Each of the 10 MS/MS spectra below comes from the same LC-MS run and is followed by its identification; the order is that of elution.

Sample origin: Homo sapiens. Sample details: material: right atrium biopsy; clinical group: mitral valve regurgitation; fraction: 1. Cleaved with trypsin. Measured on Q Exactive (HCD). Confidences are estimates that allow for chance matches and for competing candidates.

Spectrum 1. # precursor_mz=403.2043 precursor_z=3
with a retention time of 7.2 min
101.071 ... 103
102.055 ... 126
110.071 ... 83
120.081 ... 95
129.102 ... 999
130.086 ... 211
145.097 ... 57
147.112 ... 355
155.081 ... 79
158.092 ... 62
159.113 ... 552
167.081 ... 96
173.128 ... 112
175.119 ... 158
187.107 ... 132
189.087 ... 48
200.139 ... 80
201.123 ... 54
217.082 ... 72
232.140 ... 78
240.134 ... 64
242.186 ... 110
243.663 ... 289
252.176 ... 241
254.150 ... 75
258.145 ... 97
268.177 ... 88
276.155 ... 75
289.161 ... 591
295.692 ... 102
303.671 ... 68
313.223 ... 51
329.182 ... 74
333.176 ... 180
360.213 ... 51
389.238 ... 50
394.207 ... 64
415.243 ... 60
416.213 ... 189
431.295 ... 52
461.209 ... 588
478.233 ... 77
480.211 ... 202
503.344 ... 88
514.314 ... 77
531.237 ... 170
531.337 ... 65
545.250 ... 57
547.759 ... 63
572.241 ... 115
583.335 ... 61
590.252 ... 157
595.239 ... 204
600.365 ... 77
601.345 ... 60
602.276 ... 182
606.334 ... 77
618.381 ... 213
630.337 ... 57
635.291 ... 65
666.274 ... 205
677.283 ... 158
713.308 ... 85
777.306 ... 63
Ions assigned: 147.11 [y1]; 276.16 [y2]; 333.18 [y3]; 480.21 [y4]; 595.24 [y5]; 666.27 [y6]; 547.76 [y10²⁺]; 242.19 [b2]; 313.22 [b3]; 129.10 [y1-H2O]; 130.09 [y1-NH3]; 258.15 [y2-H2O]; 416.21 [y4-CH4SO]; 531.24 [y5-CH4SO]; 602.28 [y6-CH4SO]; 777.31 [y7-NH3]; 101.07 [immonium Q]; 102.06 [immonium E]
Interpretation: LKATQADM(+15.99)GEK (99%)
Calculated monoisotopic mass: 1206.5914 Da | Backbone bonds with an ion: 9 of 10 | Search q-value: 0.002

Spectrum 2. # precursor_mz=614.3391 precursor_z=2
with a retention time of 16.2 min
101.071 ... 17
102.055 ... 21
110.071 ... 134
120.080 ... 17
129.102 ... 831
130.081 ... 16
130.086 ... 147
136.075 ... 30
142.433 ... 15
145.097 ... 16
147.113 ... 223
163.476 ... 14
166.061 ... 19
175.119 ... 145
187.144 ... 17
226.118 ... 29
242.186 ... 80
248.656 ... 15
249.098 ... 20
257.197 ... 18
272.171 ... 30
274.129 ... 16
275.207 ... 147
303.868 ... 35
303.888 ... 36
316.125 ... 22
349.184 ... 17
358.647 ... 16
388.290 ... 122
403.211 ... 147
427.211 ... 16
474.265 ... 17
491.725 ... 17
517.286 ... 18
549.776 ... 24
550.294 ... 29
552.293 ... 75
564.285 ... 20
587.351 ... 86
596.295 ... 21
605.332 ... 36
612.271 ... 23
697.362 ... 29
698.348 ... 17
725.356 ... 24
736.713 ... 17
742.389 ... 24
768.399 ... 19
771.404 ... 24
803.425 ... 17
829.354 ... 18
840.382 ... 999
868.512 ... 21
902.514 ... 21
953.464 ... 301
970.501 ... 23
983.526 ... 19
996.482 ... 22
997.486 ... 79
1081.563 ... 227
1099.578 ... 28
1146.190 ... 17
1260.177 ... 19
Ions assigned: 147.11 [y1]; 275.21 [y2]; 388.29 [y3]; 612.27 [b5]; 725.36 [b6]; 840.38 [b7]; 953.46 [b8]; 1081.56 [b9]; 129.10 [y1-H2O]; 130.09 [y1-NH3]; 257.20 [y2-H2O]; 697.36 [a6]; 605.33 [parent-H2O²⁺]; 242.19 [int. IK]; 101.07 [immonium Q]; 102.06 [immonium E]
Interpretation: (-17.03)-QRTENIDIKK (95%)
Calculated monoisotopic mass: 1226.6619 Da | Backbone bonds with an ion: 5 of 9 | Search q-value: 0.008

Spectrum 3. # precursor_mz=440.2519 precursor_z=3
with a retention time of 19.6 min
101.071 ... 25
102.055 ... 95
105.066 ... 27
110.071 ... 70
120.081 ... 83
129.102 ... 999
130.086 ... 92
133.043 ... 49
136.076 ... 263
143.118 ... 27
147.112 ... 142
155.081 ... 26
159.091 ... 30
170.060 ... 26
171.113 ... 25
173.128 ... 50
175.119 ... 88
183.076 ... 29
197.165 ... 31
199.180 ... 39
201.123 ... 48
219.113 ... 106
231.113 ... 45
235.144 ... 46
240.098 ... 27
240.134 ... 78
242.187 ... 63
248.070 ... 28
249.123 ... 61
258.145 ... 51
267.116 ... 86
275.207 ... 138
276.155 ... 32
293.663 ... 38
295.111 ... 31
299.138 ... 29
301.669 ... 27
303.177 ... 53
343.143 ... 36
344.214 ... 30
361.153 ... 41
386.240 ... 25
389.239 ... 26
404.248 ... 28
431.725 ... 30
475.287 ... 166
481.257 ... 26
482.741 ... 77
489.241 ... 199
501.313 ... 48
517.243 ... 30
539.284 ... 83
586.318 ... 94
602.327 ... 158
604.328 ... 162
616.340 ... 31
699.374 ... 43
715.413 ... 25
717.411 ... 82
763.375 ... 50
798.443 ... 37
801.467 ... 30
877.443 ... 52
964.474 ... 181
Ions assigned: 147.11 [y1]; 275.21 [y2]; 404.25 [y3]; 475.29 [y4]; 604.33 [y5]; 717.41 [y6]; 877.44 [y7]; 964.47 [y8]; 482.74 [y8²⁺]; 539.28 [y9²⁺]; 242.19 [b2]; 602.33 [b5]; 301.67 [b5²⁺]; 715.41 [b6]; 129.10 [y1-H2O]; 130.09 [y1-NH3]; 386.24 [y3-H2O]; 586.32 [y5-H2O]; 293.66 [y5-H2O²⁺]; 343.14 [int. ISC(+57.02)-H2O]; 361.15 [int. ISC(+57.02)]; 102.06 [immonium E]; 133.04 [immonium C(cam)]
Interpretation: LKISC(+57.02)LEAEKK (99%)
Calculated monoisotopic mass: 1317.7326 Da | Backbone bonds with an ion: 9 of 10 | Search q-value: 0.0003

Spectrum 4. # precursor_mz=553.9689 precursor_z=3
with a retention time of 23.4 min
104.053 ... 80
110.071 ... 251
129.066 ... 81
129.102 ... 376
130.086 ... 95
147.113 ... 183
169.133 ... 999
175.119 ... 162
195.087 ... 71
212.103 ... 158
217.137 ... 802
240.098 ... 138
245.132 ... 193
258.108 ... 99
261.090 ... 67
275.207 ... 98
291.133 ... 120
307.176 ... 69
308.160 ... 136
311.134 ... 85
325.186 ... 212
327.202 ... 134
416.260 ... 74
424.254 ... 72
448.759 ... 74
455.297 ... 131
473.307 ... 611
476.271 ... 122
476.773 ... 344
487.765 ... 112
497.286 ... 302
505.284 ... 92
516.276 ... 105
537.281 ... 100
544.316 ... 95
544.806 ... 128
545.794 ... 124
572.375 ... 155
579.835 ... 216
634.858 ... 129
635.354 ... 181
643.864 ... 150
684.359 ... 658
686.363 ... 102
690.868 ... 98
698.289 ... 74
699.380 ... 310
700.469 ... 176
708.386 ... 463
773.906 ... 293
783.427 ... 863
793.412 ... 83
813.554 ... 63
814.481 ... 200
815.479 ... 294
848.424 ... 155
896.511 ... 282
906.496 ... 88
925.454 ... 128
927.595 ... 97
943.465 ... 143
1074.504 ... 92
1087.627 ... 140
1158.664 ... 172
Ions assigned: 147.11 [y1]; 275.21 [y2]; 473.31 [y4]; 572.38 [y5]; 700.47 [y6]; 813.55 [y7]; 927.60 [y8]; 1087.63 [y9]; 544.32 [y9²⁺]; 1158.66 [y10]; 579.84 [y10²⁺]; 643.86 [y11²⁺]; 708.39 [y12²⁺]; 773.91 [y13²⁺]; 516.28 [y13³⁺]; 245.13 [b2]; 129.10 [y1-H2O]; 130.09 [y1-NH3]; 455.30 [y4-H2O]; 634.86 [y11-H2O²⁺]; 635.35 [y11-NH3²⁺]; 699.38 [y12-H2O²⁺]; 217.14 [a2]; 327.20 [int. PTK]; 104.05 [immonium M]
Interpretation: LMEQAC(+57.02)NIKVPTKK (99%)
Calculated monoisotopic mass: 1658.8848 Da | Backbone bonds with an ion: 12 of 13 | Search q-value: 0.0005

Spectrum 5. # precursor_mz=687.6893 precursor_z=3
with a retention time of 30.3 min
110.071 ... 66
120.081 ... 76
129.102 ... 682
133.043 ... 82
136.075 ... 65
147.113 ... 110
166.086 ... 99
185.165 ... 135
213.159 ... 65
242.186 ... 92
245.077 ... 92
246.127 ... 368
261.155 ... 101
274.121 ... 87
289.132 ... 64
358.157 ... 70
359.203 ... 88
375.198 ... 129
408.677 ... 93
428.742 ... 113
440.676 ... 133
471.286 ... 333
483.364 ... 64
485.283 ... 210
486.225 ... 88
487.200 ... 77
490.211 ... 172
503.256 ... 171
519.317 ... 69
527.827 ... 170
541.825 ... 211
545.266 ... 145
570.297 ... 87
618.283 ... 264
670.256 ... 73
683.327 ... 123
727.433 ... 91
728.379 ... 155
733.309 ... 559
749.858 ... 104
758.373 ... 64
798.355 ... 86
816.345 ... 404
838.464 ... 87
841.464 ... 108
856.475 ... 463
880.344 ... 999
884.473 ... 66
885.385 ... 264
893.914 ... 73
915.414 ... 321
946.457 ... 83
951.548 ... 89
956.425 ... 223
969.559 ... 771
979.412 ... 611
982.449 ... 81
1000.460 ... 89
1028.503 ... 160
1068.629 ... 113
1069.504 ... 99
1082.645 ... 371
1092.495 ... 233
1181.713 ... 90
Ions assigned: 147.11 [y1]; 261.16 [y2]; 375.20 [y3]; 503.26 [y4]; 618.28 [y5]; 733.31 [y6]; 880.34 [y7]; 440.68 [y7²⁺]; 979.41 [y8]; 490.21 [y8²⁺]; 1092.50 [y9]; 242.19 [b2]; 483.36 [b4]; 727.43 [b6]; 856.48 [b7]; 428.74 [b7²⁺]; 969.56 [b8]; 485.28 [b8²⁺]; 1082.65 [b9]; 541.83 [b9²⁺]; 1181.71 [b10]; 129.10 [y1-H2O]; 486.23 [y4-NH3]; 358.16 [y6-H2O²⁺]; 816.35 [y7-CH4SO]; 408.68 [y7-CH4SO²⁺]; 915.41 [y8-CH4SO]; 1028.50 [y9-CH4SO]; 838.46 [b7-H2O]; 951.55 [b8-H2O]; 185.17 [int. LV-CO]; 213.16 [int. LV]; 245.08 [int. ED]; 487.20 [int. LEDE]
Interpretation: IKKLEDEILVM(+15.99)DDQNNK (99%)
Calculated monoisotopic mass: 2060.0460 Da | Backbone bonds with an ion: 13 of 16 | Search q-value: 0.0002
Probable co-eluting peptide: C(+57.02)IC(+57.02)KPGFQLASDGRYC(+57.02)K [z=3] - 274.12 [b2]; 683.33 [y5]; 798.36 [y6]; 885.39 [y7]; 956.43 [y8]; 1069.50 [y9]

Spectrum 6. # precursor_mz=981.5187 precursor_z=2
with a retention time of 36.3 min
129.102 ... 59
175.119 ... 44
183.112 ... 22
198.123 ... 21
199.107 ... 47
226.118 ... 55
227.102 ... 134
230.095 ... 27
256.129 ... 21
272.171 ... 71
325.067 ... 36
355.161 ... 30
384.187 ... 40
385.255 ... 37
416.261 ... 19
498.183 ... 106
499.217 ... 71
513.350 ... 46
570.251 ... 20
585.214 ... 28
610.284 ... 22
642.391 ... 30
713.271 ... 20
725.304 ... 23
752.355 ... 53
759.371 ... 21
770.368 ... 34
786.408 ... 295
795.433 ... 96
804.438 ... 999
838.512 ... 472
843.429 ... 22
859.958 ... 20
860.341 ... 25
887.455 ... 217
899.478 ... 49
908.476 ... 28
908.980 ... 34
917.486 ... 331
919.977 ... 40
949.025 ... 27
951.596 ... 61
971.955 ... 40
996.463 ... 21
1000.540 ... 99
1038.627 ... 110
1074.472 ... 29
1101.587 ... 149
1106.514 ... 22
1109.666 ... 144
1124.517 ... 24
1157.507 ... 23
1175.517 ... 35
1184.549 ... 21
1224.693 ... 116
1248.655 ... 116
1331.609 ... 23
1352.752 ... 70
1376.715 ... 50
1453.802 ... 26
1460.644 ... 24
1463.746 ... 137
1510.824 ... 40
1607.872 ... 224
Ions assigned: 175.12 [y1]; 272.17 [y2]; 385.26 [y3]; 513.35 [y4]; 642.39 [y5]; 838.51 [y7]; 951.60 [y8]; 1038.63 [y9]; 1109.67 [y10]; 1224.69 [y11]; 1352.75 [y12]; 1453.80 [y13]; 1510.82 [y14]; 1607.87 [y15]; 804.44 [y15²⁺]; 917.49 [y17²⁺]; 226.12 [b3]; 355.16 [b4]; 610.28 [b7]; 1124.52 [b12]; 795.43 [y15-H2O²⁺]; 859.96 [y16-H2O²⁺]; 908.48 [y17-H2O²⁺]; 908.98 [y17-NH3²⁺]; 1106.51 [b12-H2O]; 198.12 [a3]; 199.11 [int. PE-CO]; 227.10 [int. PE]; 256.13 [int. PGT]; 384.19 [int. PGTQ]; 499.22 [int. PGTQD]; 570.25 [int. PGTQDA]
Interpretation: GAPEPGTQDASIPVEKLPR (99%)
Calculated monoisotopic mass: 1961.0218 Da | Backbone bonds with an ion: 16 of 18 | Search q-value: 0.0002

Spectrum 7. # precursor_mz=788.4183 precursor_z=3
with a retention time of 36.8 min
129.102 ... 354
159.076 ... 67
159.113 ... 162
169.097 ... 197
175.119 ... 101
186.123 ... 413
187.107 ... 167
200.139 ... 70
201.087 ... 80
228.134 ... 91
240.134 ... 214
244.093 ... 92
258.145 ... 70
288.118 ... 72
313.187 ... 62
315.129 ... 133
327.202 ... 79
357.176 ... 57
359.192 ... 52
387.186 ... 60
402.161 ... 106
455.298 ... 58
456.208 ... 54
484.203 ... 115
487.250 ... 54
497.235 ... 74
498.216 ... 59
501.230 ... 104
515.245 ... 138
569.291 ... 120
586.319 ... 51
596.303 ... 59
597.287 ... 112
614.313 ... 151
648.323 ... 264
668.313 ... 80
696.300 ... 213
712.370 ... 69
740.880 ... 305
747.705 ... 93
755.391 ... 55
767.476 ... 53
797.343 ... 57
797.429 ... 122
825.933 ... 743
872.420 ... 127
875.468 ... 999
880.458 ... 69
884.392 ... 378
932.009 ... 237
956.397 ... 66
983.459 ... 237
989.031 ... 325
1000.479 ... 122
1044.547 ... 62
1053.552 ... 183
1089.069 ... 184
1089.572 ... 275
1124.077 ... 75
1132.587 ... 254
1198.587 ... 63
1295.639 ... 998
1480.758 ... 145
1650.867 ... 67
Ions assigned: 175.12 [y1]; 668.31 [y5]; 884.39 [y7]; 983.46 [y8]; 1198.59 [y10]; 1295.64 [y11]; 648.32 [y11²⁺]; 712.37 [y12²⁺]; 1480.76 [y13]; 740.88 [y13²⁺]; 797.43 [y14²⁺]; 1650.87 [y15]; 825.93 [y15²⁺]; 875.47 [y16²⁺]; 932.01 [y17²⁺]; 989.03 [y18²⁺]; 1053.55 [y19²⁺]; 1089.07 [y20²⁺]; 1132.59 [y21²⁺]; 755.39 [y21³⁺]; 187.11 [b2]; 258.15 [b3]; 387.19 [b4]; 501.23 [b5]; 614.31 [b6]; 1044.55 [y19-H2O²⁺]; 1124.08 [y21-NH3²⁺]; 169.10 [b2-H2O]; 240.13 [b3-H2O]; 484.20 [b5-NH3]; 596.30 [b6-H2O]; 597.29 [b6-NH3]; 159.11 [a2]; 359.19 [a4]; 586.32 [a6]; 159.08 [int. SA]; 186.12 [int. GK]; 200.14 [int. NI-CO]; 201.09 [int. AE]; 228.13 [int. NI]; 244.09 [int. EN]; 288.12 [int. SAE]; 313.19 [int. KPS]; 315.13 [int. AEN]; 327.20 [int. NIV]; 357.18 [int. ENI]; 402.16 [int. SAEN]; 1089.57 [y20²⁺ M+1]
Interpretation: VSAENIVGIGKPSKVSEC(+57.02)YVAR (99%)
Calculated monoisotopic mass: 2362.2315 Da | Backbone bonds with an ion: 16 of 21 | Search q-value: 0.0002

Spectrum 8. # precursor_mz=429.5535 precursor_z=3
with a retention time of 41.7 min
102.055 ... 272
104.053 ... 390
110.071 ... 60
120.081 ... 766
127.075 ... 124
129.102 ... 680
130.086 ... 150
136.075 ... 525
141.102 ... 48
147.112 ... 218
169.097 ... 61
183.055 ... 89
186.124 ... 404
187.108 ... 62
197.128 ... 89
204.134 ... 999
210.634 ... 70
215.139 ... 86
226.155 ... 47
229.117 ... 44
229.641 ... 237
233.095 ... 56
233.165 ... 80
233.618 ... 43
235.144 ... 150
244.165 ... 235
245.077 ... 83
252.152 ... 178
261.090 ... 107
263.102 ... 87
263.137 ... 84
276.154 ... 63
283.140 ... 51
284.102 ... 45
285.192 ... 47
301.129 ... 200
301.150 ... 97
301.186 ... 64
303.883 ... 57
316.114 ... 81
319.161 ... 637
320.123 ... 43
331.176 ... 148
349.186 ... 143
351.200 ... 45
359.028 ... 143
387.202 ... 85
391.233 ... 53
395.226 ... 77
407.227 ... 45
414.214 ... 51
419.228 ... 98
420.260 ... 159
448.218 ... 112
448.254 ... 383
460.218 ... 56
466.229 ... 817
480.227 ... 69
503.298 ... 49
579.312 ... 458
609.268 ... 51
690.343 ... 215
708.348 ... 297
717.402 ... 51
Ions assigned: 147.11 [y1]; 204.13 [y2]; 319.16 [y3]; 466.23 [y4]; 233.62 [y4²⁺]; 579.31 [y5]; 186.12 [b2]; 349.19 [b3]; 448.25 [b4]; 129.10 [y1-H2O]; 130.09 [y1-NH3]; 187.11 [y2-NH3]; 301.15 [y3-H2O]; 448.22 [y4-H2O]; 690.34 [y6-H2O]; 169.10 [b2-NH3]; 331.18 [b3-H2O]; 420.26 [a4]; 233.10 [int. ME-CO]; 235.14 [int. YV-CO]; 261.09 [int. ME]; 263.10 [int. FD]; 263.14 [int. YV]; 320.12 [int. FDG]; 391.23 [int. KYV]; 102.06 [immonium E]; 104.05 [immonium M]; 120.08 [immonium F]; 136.08 [immonium Y]
Interpretation: GKYVMELFDGK (99%)
Calculated monoisotopic mass: 1285.6377 Da | Backbone bonds with an ion: 8 of 10 | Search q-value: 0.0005

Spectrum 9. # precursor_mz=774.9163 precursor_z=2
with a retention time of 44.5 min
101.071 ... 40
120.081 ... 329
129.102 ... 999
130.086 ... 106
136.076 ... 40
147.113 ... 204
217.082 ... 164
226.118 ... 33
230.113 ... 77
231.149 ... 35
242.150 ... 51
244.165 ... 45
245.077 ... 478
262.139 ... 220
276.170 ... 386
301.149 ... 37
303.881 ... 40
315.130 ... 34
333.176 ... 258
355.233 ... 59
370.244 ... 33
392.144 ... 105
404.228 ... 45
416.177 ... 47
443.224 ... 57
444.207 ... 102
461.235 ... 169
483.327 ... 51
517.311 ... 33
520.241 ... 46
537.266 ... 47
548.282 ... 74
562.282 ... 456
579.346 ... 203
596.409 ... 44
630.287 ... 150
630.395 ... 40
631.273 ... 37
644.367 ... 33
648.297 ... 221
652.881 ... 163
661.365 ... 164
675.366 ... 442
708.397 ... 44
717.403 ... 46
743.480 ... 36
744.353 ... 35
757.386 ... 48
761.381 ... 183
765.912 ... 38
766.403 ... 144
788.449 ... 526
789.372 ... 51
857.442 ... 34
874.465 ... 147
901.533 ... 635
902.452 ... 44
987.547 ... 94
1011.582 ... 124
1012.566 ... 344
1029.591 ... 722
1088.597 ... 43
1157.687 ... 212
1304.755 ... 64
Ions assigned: 147.11 [y1]; 262.14 [y2]; 333.18 [y3]; 461.24 [y4]; 562.28 [y5]; 675.37 [y6]; 788.45 [y7]; 901.53 [y8]; 1029.59 [y9]; 1157.69 [y10]; 579.35 [y10²⁺]; 1304.76 [y11]; 652.88 [y11²⁺]; 717.40 [y12²⁺]; 245.08 [b2]; 392.14 [b3]; 520.24 [b4]; 648.30 [b5]; 761.38 [b6]; 874.47 [b7]; 987.55 [b8]; 1088.60 [b9]; 129.10 [y1-H2O]; 130.09 [y1-NH3]; 443.22 [y4-H2O]; 444.21 [y4-NH3]; 1011.58 [y9-H2O]; 1012.57 [y9-NH3]; 644.37 [y11-NH3²⁺]; 708.40 [y12-H2O²⁺]; 630.29 [b5-H2O]; 631.27 [b5-NH3]; 744.35 [b6-NH3]; 857.44 [b7-NH3]; 217.08 [a2]; 765.91 [parent-H2O²⁺]; 766.40 [parent-NH3²⁺]; 230.11 [int. TQ]; 242.15 [int. QL]; 276.17 [int. FK]; 301.15 [int. TQA]; 315.13 [int. QAD]; 355.23 [int. QLL]; 370.24 [int. KQL]; 404.23 [int. FKQ]; 416.18 [int. TQAD]; 483.33 [int. KQLL]; 517.31 [int. FKQL]; 101.07 [immonium Q]; 120.08 [immonium F]
Interpretation: DEFKQLLLTQADK (99%)
Calculated monoisotopic mass: 1547.8195 Da | Backbone bonds with an ion: 12 of 12 | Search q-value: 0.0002

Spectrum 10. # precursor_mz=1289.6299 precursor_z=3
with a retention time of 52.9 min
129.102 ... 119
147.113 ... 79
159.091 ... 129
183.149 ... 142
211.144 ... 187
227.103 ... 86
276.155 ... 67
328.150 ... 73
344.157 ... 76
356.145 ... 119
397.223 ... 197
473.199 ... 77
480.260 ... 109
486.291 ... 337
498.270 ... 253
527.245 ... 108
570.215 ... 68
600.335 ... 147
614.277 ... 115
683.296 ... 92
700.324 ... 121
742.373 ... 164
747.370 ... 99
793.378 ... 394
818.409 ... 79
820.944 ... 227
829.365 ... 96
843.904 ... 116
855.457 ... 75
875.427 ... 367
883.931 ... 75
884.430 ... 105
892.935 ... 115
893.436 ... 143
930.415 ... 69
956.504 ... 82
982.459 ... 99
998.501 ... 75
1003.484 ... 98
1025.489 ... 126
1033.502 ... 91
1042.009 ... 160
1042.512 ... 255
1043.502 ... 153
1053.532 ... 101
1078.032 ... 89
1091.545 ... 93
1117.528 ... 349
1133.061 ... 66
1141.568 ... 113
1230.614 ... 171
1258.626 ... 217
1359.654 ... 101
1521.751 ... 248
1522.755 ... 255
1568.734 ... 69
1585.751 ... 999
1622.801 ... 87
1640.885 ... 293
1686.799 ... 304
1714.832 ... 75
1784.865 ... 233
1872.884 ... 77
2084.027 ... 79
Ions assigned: 147.11 [y1]; 276.16 [y2]; 486.29 [y4]; 600.34 [y5]; 747.37 [y6]; 818.41 [y7]; 875.43 [y8]; 1003.48 [y9]; 1117.53 [y10]; 1230.61 [y11]; 1359.65 [y12]; 1686.80 [y15]; 843.90 [y15²⁺]; 1872.88 [y16]; 1042.01 [y18²⁺]; 344.16 [b4]; 473.20 [b5]; 700.32 [b7]; 829.37 [b8]; 930.42 [b9]; 1043.50 [b10]; 1258.63 [b12]; 1784.87 [b17]; 892.94 [b17²⁺]; 1141.57 [b21²⁺]; 129.10 [y1-H2O]; 1053.53 [y10-CH4SO]; 1521.75 [y14-CH4SO]; 1622.80 [y15-CH4SO]; 1033.50 [y18-NH3²⁺]; 570.22 [b6-NH3]; 683.30 [b7-NH3]; 1025.49 [b10-H2O]; 1568.73 [b15-NH3]; 883.93 [b17-H2O²⁺]; 884.43 [b17-NH3²⁺]; 1133.06 [b21-NH3²⁺]; 183.15 [int. PL-CO]; 211.14 [int. PL]; 227.10 [int. PE]; 328.15 [int. PET]; 356.15 [int. PEE]; 397.22 [int. PLW]; 498.27 [int. PLWT]; 527.25 [int. PETQA]; 159.09 [immonium W]; 893.44 [b17²⁺ M+1]; 1042.51 [y18²⁺ M+1]; 1522.76 [y14-CH4SO M+1]
Interpretation: SAGQENLETLKSPETQAPLWTPEEINQGAM(+15.99)NPLEK (99%)
Calculated monoisotopic mass: 3865.8680 Da | Backbone bonds with an ion: 22 of 34 | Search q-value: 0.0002